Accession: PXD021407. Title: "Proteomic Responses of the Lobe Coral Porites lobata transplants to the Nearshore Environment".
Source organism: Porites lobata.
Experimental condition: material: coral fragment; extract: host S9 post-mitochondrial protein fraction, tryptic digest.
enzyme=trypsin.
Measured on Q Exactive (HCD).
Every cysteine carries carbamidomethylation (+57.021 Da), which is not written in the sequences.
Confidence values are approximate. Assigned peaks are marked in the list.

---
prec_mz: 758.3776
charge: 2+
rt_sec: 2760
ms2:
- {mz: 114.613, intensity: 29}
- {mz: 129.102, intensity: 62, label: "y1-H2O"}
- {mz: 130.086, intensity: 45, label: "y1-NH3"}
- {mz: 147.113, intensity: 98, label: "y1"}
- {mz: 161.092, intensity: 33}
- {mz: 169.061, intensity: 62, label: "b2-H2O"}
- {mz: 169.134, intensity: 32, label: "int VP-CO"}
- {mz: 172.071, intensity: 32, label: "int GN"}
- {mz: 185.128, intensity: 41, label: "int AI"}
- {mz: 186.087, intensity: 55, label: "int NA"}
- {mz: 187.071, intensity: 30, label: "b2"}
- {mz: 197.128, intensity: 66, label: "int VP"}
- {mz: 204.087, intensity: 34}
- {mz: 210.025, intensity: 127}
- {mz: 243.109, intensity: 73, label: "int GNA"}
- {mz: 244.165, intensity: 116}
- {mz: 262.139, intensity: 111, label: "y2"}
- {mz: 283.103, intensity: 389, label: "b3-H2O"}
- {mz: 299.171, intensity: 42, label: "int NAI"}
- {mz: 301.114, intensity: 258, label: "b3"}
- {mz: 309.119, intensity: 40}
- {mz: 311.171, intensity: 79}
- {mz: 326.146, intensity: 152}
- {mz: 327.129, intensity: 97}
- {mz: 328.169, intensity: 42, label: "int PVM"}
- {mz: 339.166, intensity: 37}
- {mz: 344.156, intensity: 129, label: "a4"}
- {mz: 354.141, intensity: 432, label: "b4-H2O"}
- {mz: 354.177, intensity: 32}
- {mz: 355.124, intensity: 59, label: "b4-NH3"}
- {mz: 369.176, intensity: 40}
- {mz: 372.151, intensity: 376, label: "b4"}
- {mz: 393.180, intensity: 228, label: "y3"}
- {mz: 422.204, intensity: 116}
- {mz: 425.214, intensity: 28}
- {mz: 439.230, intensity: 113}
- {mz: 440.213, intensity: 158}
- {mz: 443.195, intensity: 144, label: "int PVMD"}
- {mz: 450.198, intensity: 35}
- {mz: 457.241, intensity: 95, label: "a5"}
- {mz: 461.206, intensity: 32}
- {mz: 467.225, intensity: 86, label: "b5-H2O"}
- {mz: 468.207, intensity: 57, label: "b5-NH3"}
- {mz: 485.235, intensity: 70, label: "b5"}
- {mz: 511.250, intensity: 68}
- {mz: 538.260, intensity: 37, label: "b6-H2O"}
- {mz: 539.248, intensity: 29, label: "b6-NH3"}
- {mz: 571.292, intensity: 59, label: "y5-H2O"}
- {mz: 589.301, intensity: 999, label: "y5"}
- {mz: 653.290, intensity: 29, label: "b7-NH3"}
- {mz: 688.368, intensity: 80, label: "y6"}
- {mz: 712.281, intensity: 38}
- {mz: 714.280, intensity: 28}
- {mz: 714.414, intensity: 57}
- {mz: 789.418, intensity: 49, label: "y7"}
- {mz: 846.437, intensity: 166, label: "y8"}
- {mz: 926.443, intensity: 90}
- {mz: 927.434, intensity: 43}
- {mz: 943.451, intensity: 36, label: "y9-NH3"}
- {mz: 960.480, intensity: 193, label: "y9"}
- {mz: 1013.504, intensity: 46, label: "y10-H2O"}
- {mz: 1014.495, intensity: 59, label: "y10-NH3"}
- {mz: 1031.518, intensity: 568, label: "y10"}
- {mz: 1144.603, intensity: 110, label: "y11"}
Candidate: EGNAIANGTVPVMDK [0.99]
PTMs: none
Elemental formula: C63H106N18O23S
Error: +0.5 ppm
Matched intensity: 77%
Bond coverage: 12 of 14
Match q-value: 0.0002
Neutral mass: 1514.741 Da